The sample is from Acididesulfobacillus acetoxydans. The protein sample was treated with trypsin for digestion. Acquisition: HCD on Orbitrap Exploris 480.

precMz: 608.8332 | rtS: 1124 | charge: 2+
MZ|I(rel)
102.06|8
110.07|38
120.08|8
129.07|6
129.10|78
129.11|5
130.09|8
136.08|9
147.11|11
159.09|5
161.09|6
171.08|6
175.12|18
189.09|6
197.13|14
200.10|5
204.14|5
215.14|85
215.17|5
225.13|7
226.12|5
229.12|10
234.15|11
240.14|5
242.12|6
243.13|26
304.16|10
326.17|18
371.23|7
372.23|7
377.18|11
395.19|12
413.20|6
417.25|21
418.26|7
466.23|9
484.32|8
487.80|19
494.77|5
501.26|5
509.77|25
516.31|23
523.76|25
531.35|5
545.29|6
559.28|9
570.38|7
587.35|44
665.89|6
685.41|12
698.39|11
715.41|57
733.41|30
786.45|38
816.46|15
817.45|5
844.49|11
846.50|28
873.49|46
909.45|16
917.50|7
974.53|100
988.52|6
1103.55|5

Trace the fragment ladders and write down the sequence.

The precursor ion at m/z 608.8332 carries charge 2+, so its neutral mass is 1215.652 Da.

Beginning at water plus a proton (19.018), read the y ions from the C-terminus:
y1 175.12: +156.10 = R
y2 304.16: +129.04 = E
y3 417.25: +113.09 = L/I
y4 516.31: +99.06 = V
y5 587.35: +71.04 = A
y6 715.41: +128.06 = Q
y7 786.45: +71.04 = A
y8 873.49: +87.04 = S
y9 974.53: +101.04 = T
MH+ - last y ion: 242.13 = a gap that could be E + L/I, or K + N

Partial sequence: [242.13 Da]TSAQAVLER. Any L could be I.

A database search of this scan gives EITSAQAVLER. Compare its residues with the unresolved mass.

242.13 = EI (calculated 242.127)
Whole peptide: calculated 1215.646 Da, measured 1215.652.

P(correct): 0.99
Fragment ions:
102.06  a1
129.11  imm R
161.09  int(TS-CO)
171.08  int(TS-H2O)
175.12  y1
189.09  int(TS)
200.10  int(AQ)
215.14  a2
225.13  b2-H2O
243.13  b2
304.16  y2
326.17  b3-H2O
413.20  b4-H2O
417.25  y3
516.31  y4
587.35  y5
698.39  y6-NH3
715.41  y6
786.45  y7
873.49  y8
974.53  y9